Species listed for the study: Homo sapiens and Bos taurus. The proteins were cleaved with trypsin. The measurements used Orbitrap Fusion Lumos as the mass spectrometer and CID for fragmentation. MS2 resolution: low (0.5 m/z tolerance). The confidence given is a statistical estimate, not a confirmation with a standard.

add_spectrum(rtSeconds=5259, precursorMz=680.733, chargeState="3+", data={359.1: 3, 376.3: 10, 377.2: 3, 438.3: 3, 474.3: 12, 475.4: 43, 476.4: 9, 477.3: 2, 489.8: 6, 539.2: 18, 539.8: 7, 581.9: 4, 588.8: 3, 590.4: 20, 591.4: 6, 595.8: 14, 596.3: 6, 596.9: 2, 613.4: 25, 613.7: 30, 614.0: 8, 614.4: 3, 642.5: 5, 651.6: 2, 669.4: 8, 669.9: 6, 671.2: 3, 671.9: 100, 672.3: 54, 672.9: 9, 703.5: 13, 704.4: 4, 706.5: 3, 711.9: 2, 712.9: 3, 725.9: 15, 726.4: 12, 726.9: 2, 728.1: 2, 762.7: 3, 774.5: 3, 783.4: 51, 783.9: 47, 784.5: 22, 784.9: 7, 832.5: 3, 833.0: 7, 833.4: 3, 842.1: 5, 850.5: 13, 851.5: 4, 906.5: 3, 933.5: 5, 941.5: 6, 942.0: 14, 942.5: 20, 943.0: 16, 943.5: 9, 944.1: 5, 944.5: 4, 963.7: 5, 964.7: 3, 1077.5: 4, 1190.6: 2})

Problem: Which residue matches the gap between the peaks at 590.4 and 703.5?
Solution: The gap comes to 113.1. The residue that fits is leucine or isoleucine (L/I), residue mass 113.1.

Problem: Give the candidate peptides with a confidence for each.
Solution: SDRDK(+229.16)FVIFLDVK(+229.16) (confidence 99%)

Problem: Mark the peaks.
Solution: b3 = 359.1 | y1 = 376.3 | y1 isotope = 377.2 | b4 = 474.3 | y2 = 475.4 | y2 isotope = 476.4 | b6++ = 489.8 | b7++ = 539.2 | y3 = 590.4 | y3 isotope = 591.4 | b8++ = 595.8 | y11+++ = 613.7 | b9++ = 669.4 | y4 = 703.5 | y4 isotope = 704.4 | b10++ = 725.9 | b11++ = 783.4 | y5 = 850.5 | y5 isotope = 851.5 | y6 = 963.7 | y6 isotope = 964.7 | b7 = 1077.5 | b8 = 1190.6

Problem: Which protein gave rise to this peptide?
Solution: Alpha-crystallin A chain (CRYAA, P02489, Homo sapiens), residues 66 to 78; number of other genes with the same peptide: 1.

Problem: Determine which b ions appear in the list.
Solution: b3, b4, b6, b7, b8, b9, b10 and b11.

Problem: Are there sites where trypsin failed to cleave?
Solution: 2 altogether: after R3 and K5.

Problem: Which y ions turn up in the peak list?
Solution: y1, y2, y3, y4, y5, y6 and y11.